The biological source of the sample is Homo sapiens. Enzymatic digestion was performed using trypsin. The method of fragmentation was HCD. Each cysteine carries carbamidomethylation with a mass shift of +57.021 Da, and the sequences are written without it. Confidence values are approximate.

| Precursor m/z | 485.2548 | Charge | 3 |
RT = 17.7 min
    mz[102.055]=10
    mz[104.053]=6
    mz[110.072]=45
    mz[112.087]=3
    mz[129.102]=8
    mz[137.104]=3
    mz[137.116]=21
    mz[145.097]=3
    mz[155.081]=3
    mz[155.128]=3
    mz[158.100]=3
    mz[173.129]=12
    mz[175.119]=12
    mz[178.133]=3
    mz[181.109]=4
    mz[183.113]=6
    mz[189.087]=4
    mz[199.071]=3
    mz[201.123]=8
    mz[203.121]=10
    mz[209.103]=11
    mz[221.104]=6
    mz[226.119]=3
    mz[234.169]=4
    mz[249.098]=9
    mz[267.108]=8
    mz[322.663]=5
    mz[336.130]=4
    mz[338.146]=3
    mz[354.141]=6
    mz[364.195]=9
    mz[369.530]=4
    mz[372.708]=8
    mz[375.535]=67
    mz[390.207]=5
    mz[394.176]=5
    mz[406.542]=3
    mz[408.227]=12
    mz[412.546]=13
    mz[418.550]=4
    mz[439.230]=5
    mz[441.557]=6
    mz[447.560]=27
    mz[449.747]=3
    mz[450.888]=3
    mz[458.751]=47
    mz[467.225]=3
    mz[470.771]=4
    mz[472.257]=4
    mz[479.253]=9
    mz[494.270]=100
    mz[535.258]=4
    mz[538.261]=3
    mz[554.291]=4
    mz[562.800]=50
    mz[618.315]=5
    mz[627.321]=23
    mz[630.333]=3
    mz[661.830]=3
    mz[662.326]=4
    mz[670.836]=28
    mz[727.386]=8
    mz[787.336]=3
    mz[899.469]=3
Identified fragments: 175.119 y_1, 390.207 y_4, 372.708 y_7²⁺, 408.227 y_8²⁺, 458.751 y_9²⁺, 494.270 y_10²⁺, 562.800 y_11²⁺, 375.535 y_11³⁺, 627.321 y_12²⁺, 418.550 y_12³⁺, 670.836 y_13²⁺, 447.560 y_13³⁺, 201.123 b_2, 467.225 b_4, 538.261 b_5, 630.333 y_6-NH3, 727.386 y_7-NH3, 364.195 y_7-NH3²⁺, 899.469 y_9-NH3, 449.747 y_9-H2O²⁺, 554.291 y_11-NH3²⁺, 618.315 y_12-H2O²⁺, 661.830 y_13-H2O²⁺, 662.326 y_13-NH3²⁺, 183.113 b_2-H2O, 173.129 a_2, 439.230 a_4, 479.253 precursor-H2O³⁺, 181.109 int(HA-CO), 209.103 int(HA), 249.098 int(EH-H2O), 267.108 int(EH), 336.130 int(SEH-H2O), 338.146 int(EHA), 354.141 int(SEH), 102.055 immonium E, 110.072 immonium H, 112.087 immonium R-NH3
Top candidate: LSEHATAPTRGSAR [very high, 99%]
Calculated mass: 1452.7433 Da
Backbone bonds with an ion: 9 of 13
Organism: Homo sapiens
Observed mass: 1452.743 Da
Residues whose order the peaks leave open: P8-R10, G11-A13